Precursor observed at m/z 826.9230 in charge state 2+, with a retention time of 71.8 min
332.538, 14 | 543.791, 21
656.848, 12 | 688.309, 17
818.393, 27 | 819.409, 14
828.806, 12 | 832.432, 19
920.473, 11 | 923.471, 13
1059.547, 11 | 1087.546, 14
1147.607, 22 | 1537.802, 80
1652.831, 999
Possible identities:
  DVAGYAAGLELFDRR (60%)
  something unlisted (40%)
Measured neutral mass: 1651.831 Da
What each peak is: 1652.831 [parent], 1537.802 [y14], 818.393 [b9], 1147.607 [y10], 1059.547 [y9-NH3]

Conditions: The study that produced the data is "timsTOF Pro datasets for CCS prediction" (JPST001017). Sample species: Escherichia coli. Tryptic digest of Escherichia coli proteins was fractionated by strong cation exchange (SCX) StageTips and measured on a trapped ion mobility instrument. The data serve to test a model that predicts peptide collision cross section (CCS) values. Sample details: run type: fraction series; extract: tryptic digest, SCX StageTip fractionation; fraction: SCX fraction 2. Cleaved with trypsin. The instrument used was timsTOF Pro.